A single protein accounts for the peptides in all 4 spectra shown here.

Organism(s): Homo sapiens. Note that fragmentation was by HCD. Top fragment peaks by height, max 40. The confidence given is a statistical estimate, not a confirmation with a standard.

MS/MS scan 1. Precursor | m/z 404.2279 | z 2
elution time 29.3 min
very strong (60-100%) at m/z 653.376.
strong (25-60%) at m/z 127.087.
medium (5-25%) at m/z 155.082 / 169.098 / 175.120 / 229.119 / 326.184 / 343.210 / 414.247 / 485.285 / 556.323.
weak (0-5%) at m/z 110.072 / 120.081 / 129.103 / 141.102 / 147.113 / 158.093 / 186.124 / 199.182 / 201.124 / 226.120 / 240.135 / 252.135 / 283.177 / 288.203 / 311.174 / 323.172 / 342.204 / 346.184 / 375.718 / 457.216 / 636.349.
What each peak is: y1 (175.120), y3 (343.210), y4 (414.247), y5 (485.285), y6 (556.323), y7 (653.376), y8^2 (375.718), b2 (155.082), b3 (252.135), b4 (323.172), y1-NH3 (158.093), y3-NH3 (326.184), y7-NH3 (636.349), a2 (127.087), internal PA-CO (141.102), internal PA (169.098), internal PAA (240.135), internal PAAA (311.174)
Peptide: GPPAAAPAR (firm, 99%)

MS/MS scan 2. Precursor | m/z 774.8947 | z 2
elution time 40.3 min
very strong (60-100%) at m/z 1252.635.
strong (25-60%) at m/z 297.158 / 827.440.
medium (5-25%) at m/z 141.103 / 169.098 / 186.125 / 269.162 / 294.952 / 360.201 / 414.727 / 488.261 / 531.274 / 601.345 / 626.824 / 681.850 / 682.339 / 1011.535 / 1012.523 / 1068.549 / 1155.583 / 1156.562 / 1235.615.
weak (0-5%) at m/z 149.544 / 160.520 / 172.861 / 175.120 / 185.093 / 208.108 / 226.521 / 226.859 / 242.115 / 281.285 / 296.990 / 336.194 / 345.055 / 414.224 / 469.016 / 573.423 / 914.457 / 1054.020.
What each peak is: y1 (175.120), y3 (360.201), y4 (488.261), y5 (601.345), y7 (827.440), y7^2 (414.224), y9 (1011.535), y10 (1068.549), y11 (1155.583), y12 (1252.635), y12^2 (626.824), b2 (169.098), b3 (297.158), y12-NH3 (1235.615), y13-H2O^2 (681.850), y13-NH3^2 (682.339), a2 (141.103), a3 (269.162), internal PS (185.093), internal PSG (242.115)
Peptide: PAQPSGPSPELQGQR (firm, 99%)

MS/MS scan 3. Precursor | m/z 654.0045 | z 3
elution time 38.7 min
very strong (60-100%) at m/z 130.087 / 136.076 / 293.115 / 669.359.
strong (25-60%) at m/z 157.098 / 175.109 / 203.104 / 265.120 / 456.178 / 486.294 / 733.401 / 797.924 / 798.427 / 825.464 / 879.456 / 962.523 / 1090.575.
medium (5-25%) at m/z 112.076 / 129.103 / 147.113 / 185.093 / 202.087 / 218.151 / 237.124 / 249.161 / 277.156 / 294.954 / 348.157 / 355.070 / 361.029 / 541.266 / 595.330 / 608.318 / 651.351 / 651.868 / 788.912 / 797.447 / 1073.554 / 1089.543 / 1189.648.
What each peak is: y1 (147.113), y2 (218.151), y6 (669.359), y7 (825.464), y8 (962.523), y9 (1090.575), y10 (1189.648), y10^2 (595.330), y11^2 (651.868), y12^2 (733.401), y13^2 (797.924), y14^2 (879.456), b2 (203.104), y1-H2O (129.103), y1-NH3 (130.087), y6-H2O (651.351), y9-NH3 (1073.554), y13-H2O^2 (788.912), b2-H2O (185.093), b3-H2O (348.157), a2 (175.109), internal TY-CO (237.124), internal YI-CO (249.161), internal TY (265.120), internal YI (277.156), internal YE (293.115), internal YEY (456.178), imm Y (136.076), y13^2 13C (798.427)
Peptide: TTYEYIVQHRPPQEAK (firm, 99%)

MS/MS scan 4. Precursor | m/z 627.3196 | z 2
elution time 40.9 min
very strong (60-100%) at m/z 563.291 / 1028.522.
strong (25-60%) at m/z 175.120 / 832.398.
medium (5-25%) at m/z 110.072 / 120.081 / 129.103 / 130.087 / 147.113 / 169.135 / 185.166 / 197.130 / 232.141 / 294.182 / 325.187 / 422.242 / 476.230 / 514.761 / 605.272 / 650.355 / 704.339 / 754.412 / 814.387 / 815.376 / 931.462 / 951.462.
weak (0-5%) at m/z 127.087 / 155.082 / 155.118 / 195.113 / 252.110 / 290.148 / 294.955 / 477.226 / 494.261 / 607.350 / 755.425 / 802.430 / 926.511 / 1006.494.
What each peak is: y1 (175.120), y2 (290.148), y3 (476.230), y4 (605.272), y5 (704.339), y6 (832.398), y7 (931.462), y8 (1028.522), y8^2 (514.761), y9^2 (563.291), b5 (422.242), y6-H2O (814.387), y6-NH3 (815.376), internal GP-CO (127.087), internal GP (155.082), internal PV-CO (169.135), internal PP (195.113), internal PV (197.130), internal PPV (294.182), internal PVQ (325.187), internal PPVQVE (650.355)
Peptide: AGPPVQVEWDR (firm, 99%)

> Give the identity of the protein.
Palmitoyltransferase ZDHHC1 (ZDHHC1, Q8WTX9).

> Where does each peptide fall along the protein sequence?
PAQPSGPSPELQGQR (24-38), TTYEYIVQHRPPQEAK (277-292), AGPPVQVEWDR (354-364), GPPAAAPAR (413-421).

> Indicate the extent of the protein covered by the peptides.
They account for 51 of the protein's 485 residues (11%).